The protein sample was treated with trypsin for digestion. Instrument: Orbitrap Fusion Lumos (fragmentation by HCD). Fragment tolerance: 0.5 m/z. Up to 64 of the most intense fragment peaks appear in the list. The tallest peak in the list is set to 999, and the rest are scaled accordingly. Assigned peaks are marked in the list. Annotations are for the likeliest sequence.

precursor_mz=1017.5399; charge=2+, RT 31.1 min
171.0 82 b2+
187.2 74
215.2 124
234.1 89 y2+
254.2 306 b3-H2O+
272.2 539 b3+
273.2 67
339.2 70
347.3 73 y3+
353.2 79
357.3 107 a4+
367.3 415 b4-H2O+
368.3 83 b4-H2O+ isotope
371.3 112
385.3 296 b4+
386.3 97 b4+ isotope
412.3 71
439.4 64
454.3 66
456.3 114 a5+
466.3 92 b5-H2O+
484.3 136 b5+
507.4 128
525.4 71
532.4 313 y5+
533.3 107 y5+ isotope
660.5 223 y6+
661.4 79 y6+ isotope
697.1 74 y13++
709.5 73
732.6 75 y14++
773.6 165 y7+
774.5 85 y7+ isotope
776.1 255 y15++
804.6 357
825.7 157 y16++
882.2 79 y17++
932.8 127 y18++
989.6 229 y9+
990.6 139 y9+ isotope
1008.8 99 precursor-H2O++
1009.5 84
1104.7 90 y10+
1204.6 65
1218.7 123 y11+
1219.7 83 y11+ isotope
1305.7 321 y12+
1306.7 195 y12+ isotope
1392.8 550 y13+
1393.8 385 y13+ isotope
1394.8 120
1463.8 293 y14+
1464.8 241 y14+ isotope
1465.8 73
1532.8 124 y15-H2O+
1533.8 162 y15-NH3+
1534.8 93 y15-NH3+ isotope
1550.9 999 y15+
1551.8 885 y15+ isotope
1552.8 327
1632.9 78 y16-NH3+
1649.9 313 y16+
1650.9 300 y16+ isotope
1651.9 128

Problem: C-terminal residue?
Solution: K, that is, lysine.

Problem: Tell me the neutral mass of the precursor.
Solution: Mass (neutral) 2033.065 Da, computed as (m/z − 1.00728) × 2.

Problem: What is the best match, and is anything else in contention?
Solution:
#1 GITLVSASSNDSELKGQLSK (confidence 99%)

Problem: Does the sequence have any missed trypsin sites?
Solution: Yes: after K15 (1 in all).